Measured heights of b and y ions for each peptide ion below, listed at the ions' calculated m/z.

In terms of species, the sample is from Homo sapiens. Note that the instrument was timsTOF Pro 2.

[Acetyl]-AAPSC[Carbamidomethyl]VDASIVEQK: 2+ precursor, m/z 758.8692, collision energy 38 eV
[
282.145 (53) b3
369.177 (46) b4
703.398 (100) y6
1148.562 (46) y10
1235.594 (21) y11
1332.646 (31) y12
]

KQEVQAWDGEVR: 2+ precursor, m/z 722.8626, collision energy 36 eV
[
257.161 (49) b2
274.187 (7) y2
386.203 (47) b3
460.251 (60) y4
485.272 (100) b4
575.278 (56) y5
613.330 (56) b5
684.367 (39) b6
761.358 (69) y6
832.395 (72) y7
960.453 (41) y8
985.474 (19) b8
1059.522 (29) y9
1171.538 (7) b10
1188.564 (34) y10
1316.623 (28) y11
]

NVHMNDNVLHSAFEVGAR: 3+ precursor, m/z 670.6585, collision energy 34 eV
[
351.178 (56) b3
413.169 (56) b7++
482.218 (56) b4
487.246 (100) y9++
531.289 (42) y5
631.291 (49) b11++
650.344 (88) y12++
678.357 (66) y6
749.394 (42) y7
764.879 (54) y14++
804.865 (85) b14++
825.331 (28) b7
830.399 (90) y15++
836.426 (66) y8
898.928 (51) y16++
924.399 (47) b8
973.485 (56) y9
1037.483 (20) b9
1086.569 (9) y10
1299.680 (27) y12
]

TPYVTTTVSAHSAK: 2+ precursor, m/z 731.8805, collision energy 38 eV
[
305.182 (100) y3
362.171 (31) b3
442.241 (98) y4
461.239 (75) b4
513.278 (79) y5
562.287 (51) b5
600.310 (55) y6
663.335 (80) b6
699.378 (82) y7
800.426 (99) y8
901.474 (87) y9
1002.521 (31) y10
1101.590 (31) y11
1264.653 (56) y12
]

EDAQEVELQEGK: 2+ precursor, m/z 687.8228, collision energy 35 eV
[
316.114 (32) b3
333.177 (24) y3
444.173 (35) b4
461.235 (58) y4
573.215 (4) b5
574.320 (49) y5
703.362 (100) y6
801.326 (37) b7
802.430 (20) y7
931.473 (49) y8
1042.469 (22) b9
1059.532 (30) y9
1130.569 (25) y10
1171.511 (4) b10
1245.596 (30) y11
]

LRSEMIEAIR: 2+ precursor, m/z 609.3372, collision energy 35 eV
[
359.240 (36) y3
486.267 (34) b4
488.283 (42) y4
601.367 (40) y5
617.308 (41) b5
730.392 (100) b6
732.407 (56) y6
930.471 (41) b8
948.482 (22) y8
]

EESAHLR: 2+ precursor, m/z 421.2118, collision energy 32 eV
[
288.203 (74) y2
425.262 (100) y3
496.299 (67) y4
667.305 (73) b6
712.374 (58) y6
]

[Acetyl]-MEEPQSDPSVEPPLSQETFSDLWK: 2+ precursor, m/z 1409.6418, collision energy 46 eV
[
648.335 (71) y5
657.255 (100) b5
744.287 (41) b6
795.404 (12) y6
859.314 (72) b7
896.451 (12) y7
956.367 (32) b8
1025.494 (43) y8
1142.467 (61) b10
1271.510 (55) b11
1547.774 (32) y13
1676.817 (47) y14
]

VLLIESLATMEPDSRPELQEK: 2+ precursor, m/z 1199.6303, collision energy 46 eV
[
568.370 (69) b5
655.403 (69) b6
743.393 (47) y6
940.571 (49) b9
986.527 (33) y8
1200.654 (100) b11
]

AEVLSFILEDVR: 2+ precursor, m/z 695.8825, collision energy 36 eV
[
201.087 (28) b2
274.187 (45) y2
300.155 (31) b3
413.239 (30) b4
500.271 (34) b5
518.257 (81) y4
631.341 (24) y5
647.340 (13) b6
744.425 (73) y6
760.424 (44) b7
873.508 (7) b8
891.493 (32) y7
978.525 (100) y8
1091.609 (27) y9
1190.678 (46) y10
]

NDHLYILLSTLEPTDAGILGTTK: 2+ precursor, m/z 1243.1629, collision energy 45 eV
[
367.136 (100) b3
406.230 (84) y4
480.220 (46) b4
643.283 (100) b5
689.419 (93) y7
756.367 (57) b6
869.452 (69) b7
1202.626 (33) y12
1315.710 (51) y13
1412.742 (24) b12
1616.874 (37) y16
]